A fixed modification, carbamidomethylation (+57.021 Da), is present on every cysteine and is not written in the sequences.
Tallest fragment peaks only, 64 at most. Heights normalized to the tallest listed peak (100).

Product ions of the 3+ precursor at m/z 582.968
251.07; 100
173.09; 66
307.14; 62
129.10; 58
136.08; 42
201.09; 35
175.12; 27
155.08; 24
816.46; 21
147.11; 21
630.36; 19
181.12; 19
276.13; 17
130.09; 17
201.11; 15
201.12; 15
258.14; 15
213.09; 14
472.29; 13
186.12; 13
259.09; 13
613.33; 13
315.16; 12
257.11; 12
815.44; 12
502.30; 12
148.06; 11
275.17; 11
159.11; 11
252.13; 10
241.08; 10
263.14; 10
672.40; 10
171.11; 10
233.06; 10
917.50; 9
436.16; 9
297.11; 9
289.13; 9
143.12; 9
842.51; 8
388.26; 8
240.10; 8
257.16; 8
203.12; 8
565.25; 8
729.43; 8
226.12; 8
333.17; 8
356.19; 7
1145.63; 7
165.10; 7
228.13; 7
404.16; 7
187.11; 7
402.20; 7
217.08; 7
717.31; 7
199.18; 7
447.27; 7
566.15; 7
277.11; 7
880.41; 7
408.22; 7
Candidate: AEDTGKDLTSVQNLQK - 0.99
Modified residues: none; Molecular formula: C72H123N21O29; Theoretical neutral mass: 1745.8796 Da; Bond coverage: 11 of 15; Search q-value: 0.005; Measured neutral mass: 1745.882 Da; Cleavage: one end was not made by the enzyme; Order not fixed by the main ion series: A1-E2, D3-K6
Assigned peaks: 173.09 -> a2+, 129.10 -> y1-H2O+, 201.09 -> b2+, 816.46 -> y7+, 147.11 -> y1+, 630.36 -> y5+, 130.09 -> y1-NH3+, 258.14 -> y2-NH3+, 613.33 -> y5-NH3+, 502.30 -> y4+, 275.17 -> y2+, 917.50 -> y8+, 388.26 -> y3+, 257.16 -> y2-H2O+, 729.43 -> y6+, 356.19 -> int QNL, 1145.63 -> y10+, 402.20 -> int DTGK, 717.31 -> b7+

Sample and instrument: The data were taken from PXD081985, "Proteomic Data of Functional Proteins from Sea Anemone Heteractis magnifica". Proteins of the sea anemone Heteractis magnifica tentacle and column were profiled by integrating transcriptome and shotgun proteomics to catalogue venom and functional protein families. This deposit holds tissue proteome runs; the tissues were compared descriptively. Peptides were generated by digestion with trypsin. Instrument: Q Exactive (fragmentation by HCD).